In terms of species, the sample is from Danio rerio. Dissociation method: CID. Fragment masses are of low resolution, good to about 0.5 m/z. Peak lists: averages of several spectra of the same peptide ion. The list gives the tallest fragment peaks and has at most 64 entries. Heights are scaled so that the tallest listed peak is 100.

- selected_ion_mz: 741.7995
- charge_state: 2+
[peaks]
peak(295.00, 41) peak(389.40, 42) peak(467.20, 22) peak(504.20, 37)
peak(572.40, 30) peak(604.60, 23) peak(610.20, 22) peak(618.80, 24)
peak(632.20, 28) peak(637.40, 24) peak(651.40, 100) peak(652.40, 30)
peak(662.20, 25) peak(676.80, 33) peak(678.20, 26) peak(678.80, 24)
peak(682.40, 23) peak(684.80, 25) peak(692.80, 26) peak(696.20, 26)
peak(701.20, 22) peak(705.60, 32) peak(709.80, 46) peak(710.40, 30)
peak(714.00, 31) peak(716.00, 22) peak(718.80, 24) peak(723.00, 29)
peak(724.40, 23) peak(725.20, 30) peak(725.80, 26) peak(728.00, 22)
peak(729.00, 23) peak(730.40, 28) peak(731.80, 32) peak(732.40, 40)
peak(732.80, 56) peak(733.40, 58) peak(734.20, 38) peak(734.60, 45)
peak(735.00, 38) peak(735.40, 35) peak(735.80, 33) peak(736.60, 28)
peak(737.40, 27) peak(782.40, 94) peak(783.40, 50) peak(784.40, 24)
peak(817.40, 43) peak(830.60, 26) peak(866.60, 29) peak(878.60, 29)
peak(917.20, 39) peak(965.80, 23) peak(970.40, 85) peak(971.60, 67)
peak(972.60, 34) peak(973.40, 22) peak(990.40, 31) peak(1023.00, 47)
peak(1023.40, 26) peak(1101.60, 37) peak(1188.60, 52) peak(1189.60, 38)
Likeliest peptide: M(ox)M(ox)SMGMMFDTIR
Est. probability: 98%
Mods: oxidation on M1 and oxidation on M2 | Bond coverage: 7 of 11
Annotated peaks:
  389.40 y3
  504.20 y4
  651.40 y5
  782.40 y6
  970.40 y8
  1101.60 y9
  1188.60 y10
  295.00 b2
  701.20 b6
  732.80 precursor-H2O^2
  652.40 y5 M+1
  783.40 y6 M+1
  971.60 y8 M+1
  1189.60 y10 M+1